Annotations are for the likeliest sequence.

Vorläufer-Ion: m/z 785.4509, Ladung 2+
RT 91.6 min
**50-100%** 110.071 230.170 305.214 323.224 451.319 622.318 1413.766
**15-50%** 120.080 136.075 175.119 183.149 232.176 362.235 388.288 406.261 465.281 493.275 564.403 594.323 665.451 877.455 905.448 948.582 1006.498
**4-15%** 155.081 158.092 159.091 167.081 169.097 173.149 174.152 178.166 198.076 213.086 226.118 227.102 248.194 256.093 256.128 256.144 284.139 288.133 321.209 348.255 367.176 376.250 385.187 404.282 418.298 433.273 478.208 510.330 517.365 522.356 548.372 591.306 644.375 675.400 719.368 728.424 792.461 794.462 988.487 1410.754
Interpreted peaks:
451.319  y1
622.318  b3
305.214  whole tag
948.582  y5
362.235  b1
493.275  b2
594.323  a3
665.451  y3
564.403  y2
877.455  a5
905.448  b5
465.281  a2
1006.498  b6
988.487  b6-H2O
367.176  internal PWT-H2O
159.091  Imm-W
719.368  b4
385.187  internal PWT
Putative peptide: [+304.2071]-GMEPWTLK[+304.2071]
Certainty: 99%
Molecular formula: C60[13C]14H118N12[15N]4O18S
Monoisotopic mass: 1568.8882 Da
Matched intensity: 47%
Cleavages seen: 7 of 7
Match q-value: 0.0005
Species: Mus musculus
Neutral mass: 1568.887 Da
Stretches of unproven order: none

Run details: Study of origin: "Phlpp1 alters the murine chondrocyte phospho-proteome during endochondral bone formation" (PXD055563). The specimen is from Mus musculus. Conditions of this sample: material: chondrocytes; extract: total protein (unenriched); fraction: 01. Enzymatic digestion was performed using trypsin. Spectra from Orbitrap Fusion Lumos.